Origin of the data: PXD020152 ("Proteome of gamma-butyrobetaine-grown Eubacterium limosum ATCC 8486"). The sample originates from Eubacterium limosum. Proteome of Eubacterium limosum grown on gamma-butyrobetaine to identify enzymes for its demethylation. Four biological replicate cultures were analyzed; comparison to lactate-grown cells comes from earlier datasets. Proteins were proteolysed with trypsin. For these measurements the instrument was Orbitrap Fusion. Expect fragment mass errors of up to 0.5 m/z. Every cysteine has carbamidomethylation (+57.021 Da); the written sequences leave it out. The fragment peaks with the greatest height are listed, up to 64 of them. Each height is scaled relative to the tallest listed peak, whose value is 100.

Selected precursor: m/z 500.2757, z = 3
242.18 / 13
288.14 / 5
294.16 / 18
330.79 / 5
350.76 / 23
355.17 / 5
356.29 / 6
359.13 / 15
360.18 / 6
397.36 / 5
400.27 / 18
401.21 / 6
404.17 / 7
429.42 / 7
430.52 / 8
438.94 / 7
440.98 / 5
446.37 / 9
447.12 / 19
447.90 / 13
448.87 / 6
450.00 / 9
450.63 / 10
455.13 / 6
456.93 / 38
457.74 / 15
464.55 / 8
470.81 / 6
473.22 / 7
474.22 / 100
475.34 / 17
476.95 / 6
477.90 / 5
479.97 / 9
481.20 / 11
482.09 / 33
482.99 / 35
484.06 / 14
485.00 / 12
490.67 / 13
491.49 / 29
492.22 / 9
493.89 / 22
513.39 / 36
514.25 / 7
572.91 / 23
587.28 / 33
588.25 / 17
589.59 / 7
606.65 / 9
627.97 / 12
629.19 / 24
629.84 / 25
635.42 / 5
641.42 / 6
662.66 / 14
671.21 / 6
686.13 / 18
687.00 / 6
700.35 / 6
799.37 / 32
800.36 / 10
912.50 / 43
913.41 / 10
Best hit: GAILDEEALIDALR
Estimated probability: 0.99
PTMs: none | Precursor error: +0.9 ppm | Matched intensity: 53% | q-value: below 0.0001 | Precursor neutral mass: 1497.805 Da
Peaks accounted for: b3 242.18, y2 288.14, y5(2+) 294.16, y6(2+) 350.76, b4 355.17, y3 359.13, b8(2+) 400.27, y8(2+) 450.63, b9(2+) 456.93, y4 474.22, y4 M+1 475.34, b10(2+) 513.39, y10(2+) 572.91, y5 587.28, y5 M+1 588.25, y11(2+) 629.19, y12(2+) 686.13, y6 700.35, b8 799.37, b8 M+1 800.36, b9 912.50, b9 M+1 913.41